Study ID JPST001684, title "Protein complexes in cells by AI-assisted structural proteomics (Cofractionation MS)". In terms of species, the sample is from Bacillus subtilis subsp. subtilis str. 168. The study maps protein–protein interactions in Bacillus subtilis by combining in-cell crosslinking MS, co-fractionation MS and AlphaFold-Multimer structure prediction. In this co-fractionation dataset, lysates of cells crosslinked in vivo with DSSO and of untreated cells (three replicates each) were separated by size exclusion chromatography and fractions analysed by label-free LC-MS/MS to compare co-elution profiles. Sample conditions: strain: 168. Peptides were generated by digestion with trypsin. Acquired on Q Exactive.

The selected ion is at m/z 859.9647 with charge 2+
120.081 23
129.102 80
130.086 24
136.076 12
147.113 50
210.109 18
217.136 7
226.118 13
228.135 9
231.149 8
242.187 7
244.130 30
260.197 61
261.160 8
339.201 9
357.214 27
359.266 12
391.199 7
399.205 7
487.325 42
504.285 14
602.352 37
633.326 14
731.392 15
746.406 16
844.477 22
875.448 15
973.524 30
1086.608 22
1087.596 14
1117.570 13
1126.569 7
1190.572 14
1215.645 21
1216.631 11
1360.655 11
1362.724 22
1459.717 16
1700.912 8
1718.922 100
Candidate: KDLFELELEN[Deamidated]GAVLK (0.99)
PTMs: deamidation on N10
Monoisotopic mass: 1717.9138 Da
Precursor error: +0.6 ppm
Bond coverage: 12 of 14
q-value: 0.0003
Protein: NADH dehydrogenase (ahpF, P42974)
Location: 292-306
Taxon: Bacillus subtilis
Neutral mass: 1717.915 Da
Explained peaks: 147.113: y1, 260.197: y2, 359.266: y3, 487.325: y5, 602.352: y6, 731.392: y7, 844.477: y8, 973.524: y9, 1086.608: y10, 1215.645: y11, 1362.724: y12, 244.130: b2, 357.214: b3, 504.285: b4, 633.326: b5, 746.406: b6, 875.448: b7, 1117.570: b9, 1360.655: b12, 1459.717: b13, 129.102: y1-H2O, 130.086: y1-NH3, 242.187: y2-H2O, 226.118: b2-H2O, 339.201: b3-H2O, 1718.922: prec, 228.135: internal GAV, 261.160: internal LF, 120.081: immonium F